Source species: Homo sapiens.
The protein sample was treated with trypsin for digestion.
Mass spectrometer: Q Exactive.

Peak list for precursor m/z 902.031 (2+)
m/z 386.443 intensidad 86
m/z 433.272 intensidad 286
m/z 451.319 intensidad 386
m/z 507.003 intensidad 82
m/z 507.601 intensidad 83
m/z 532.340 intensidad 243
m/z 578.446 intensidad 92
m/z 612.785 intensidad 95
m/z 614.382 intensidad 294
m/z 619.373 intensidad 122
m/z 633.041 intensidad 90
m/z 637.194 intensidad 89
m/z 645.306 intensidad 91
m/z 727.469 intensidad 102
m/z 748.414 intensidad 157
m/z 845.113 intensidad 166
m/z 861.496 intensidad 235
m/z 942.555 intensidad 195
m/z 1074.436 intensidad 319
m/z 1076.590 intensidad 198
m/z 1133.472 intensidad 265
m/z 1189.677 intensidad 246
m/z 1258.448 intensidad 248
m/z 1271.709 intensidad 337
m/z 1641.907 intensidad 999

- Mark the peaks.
  y1 +K[+304.2071] at 451.32, y2 +Y at 614.38, y3 +L at 727.47, y5 +SQ at 942.56, y8 +SEL at 1271.71, b1 +[+304.2071]-Q at 433.27, b2 +V at 532.34, b3 +S at 619.37, b4 +E at 748.41, b5 +L at 861.50, b7 +SQ at 1076.59, b8 +L at 1189.68

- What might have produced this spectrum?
  - [+304.2071]-QVSELSQLYK[+304.2071]: firm

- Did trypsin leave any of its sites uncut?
  No, none.

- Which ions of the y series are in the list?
  y1, y2, y3, y5 and y8.